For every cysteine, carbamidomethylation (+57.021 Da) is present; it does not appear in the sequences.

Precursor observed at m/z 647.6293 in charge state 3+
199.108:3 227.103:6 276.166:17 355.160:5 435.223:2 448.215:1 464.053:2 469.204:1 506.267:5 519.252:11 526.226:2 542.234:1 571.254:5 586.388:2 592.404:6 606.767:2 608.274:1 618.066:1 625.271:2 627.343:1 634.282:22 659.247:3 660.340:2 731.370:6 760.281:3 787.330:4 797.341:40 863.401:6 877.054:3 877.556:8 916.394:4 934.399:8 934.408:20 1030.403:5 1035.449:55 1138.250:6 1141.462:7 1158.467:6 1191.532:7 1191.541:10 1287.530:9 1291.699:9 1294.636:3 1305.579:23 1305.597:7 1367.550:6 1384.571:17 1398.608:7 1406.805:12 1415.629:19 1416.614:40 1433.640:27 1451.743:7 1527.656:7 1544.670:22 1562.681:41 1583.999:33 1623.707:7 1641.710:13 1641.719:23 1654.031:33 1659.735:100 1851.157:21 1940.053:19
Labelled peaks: 276.166 y2 | 448.215 y4 | 519.252 y5 | 634.282 y6 | 797.341 y7 | 934.399 y8 | 1035.449 y9 | 1191.541 y11 | 1305.579 y12 | 1433.640 y13 | 1562.681 y14 | 1659.735 y15 | 916.394 y8-H2O | 1415.629 y13-H2O | 1416.614 y13-NH3 | 1544.670 y14-H2O | 1641.719 y15-H2O | 199.108 internal PE-CO | 227.103 internal PE | 355.160 internal PEQ | 469.204 internal PEQN | 526.226 internal PEQNG
Candidate: (-17.03)-QGLPEQNGVTHYDAGDTR
P(correct): 99%
Alternatives: none
Modified residues: cyclisation to pyroglutamate on the N-terminus
Protein match: Photosystem I reaction center subunit V, chloroplastic (LOC112286277, A9SH79)
Organism: Physcomitrium patens
Order not shown by the fragments: Q1-L3, G8-V9, G15-D16, T17-R18

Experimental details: Sample source (organism): Physcomitrium patens. Digestion protease: trypsin. Instrument: LTQ Orbitrap Velos.